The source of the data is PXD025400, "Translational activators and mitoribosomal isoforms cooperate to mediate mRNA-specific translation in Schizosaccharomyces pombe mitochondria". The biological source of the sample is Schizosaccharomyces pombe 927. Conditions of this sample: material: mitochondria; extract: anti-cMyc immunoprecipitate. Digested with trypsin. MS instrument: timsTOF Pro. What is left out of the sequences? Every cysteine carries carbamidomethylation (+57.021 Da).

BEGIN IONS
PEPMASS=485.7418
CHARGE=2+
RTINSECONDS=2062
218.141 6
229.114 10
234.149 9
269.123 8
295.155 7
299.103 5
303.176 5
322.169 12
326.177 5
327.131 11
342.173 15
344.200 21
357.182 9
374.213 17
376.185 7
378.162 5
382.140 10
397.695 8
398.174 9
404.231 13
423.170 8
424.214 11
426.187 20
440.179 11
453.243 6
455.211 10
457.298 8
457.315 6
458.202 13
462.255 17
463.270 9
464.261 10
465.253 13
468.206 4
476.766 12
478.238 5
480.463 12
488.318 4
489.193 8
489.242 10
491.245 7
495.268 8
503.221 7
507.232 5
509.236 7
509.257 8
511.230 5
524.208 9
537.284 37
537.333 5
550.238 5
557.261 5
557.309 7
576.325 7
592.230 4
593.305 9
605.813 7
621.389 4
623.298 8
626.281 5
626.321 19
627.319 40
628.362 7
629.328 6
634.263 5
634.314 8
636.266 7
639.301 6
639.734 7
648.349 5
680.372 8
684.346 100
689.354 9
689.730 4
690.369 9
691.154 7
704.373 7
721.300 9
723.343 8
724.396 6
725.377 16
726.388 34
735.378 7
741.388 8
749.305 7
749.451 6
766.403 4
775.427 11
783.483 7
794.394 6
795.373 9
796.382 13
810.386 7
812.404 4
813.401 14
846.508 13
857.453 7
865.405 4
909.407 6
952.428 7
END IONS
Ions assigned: b3-18 269.123 | y2 303.176 | y3-17 357.182 | y3 374.213 | y4 537.284 | y5 684.346 | y6-17 795.373 | y6 812.404
First choice: ASQFYAQR
Reliability: 99%
Mass error: +2.3 ppm
Matched intensity: 19%
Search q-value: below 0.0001
Organism: Schizosaccharomyces pombe
Precursor neutral mass: 969.469 Da